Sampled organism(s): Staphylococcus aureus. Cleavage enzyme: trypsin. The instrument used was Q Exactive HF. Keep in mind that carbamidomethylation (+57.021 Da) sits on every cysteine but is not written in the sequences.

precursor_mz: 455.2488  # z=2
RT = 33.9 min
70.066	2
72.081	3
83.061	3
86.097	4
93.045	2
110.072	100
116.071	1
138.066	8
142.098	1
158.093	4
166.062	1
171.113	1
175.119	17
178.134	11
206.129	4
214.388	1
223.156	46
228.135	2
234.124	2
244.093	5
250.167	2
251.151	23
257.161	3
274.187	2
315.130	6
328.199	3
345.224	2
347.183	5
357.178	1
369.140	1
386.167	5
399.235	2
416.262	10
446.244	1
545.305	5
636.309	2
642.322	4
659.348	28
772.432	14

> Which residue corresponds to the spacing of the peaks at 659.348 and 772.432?
Observed difference: 113.084. Matching residue: leucine or isoleucine (L/I). Residue mass: 113.084.

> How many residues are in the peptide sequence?
7 residues long.

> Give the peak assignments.
86.097 (immonium L/I), 110.072 (immonium H), 158.093 (y1-NH3), 175.119 (y1), 223.156 (a2), 244.093 (int QD), 251.151 (b2), 357.178 (int LQD), 399.235 (y3-NH3), 416.262 (y3), 446.244 (parent-H2O²⁺), 642.322 (y5-NH3), 659.348 (y5), 772.432 (y6)

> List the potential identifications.
HLQDIQR [very high]

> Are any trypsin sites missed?
None present.

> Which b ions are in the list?
b2.

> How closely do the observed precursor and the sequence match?
The expected m/z is 455.2487, making the error +0.3 ppm.

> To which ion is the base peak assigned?
For m/z 110.072, the assignment is immonium H: the immonium ion of histidine.